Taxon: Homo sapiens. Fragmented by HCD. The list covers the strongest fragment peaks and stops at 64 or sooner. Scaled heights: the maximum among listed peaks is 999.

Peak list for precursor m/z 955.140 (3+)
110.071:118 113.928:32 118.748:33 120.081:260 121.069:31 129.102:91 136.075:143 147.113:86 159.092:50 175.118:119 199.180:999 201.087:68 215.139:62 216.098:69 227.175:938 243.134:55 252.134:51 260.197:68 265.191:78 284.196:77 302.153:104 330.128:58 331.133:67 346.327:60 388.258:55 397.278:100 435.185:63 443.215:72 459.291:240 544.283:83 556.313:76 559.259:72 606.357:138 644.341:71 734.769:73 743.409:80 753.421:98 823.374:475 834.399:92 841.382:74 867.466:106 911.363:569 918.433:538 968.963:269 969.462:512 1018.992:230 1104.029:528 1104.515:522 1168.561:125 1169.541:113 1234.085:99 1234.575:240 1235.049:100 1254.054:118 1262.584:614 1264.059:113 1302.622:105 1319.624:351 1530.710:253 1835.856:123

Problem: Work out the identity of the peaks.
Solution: y1 +K (147.113), y2 +I (260.197), y3 +Q (388.258), y4 +A (459.291), y5 +F (606.357), y6 +F (753.421), y7 +N (867.466), y12 (1530.710), y13++ +H (834.399), y15 +PA (1835.856), y15++ (918.433), y16++ +T (968.963), y19++ +GNV (1104.029), y20++ +E (1168.561), y21++ +M (1234.085), y22++ +G (1262.584), b2 +LL (227.175), b4 +IG (397.278), b23++ (1302.622), y1-H2O (129.102), y22-NH3++ (1254.054), a2 (199.180), int LIG (284.196), int IGM (302.153), imm H (110.071), imm F (120.081), imm Y (136.075), y16++ iso1 (969.462)

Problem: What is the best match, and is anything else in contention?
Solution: LLIGMEGNVTPAHYDEQQNFFAQIK
Certainty: near certain, 99%
Also possible: none

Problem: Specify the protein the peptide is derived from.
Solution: Hypoxia-inducible factor 1-alpha inhibitor (HIF1AN, Q9NWT6), residues 187 to 211.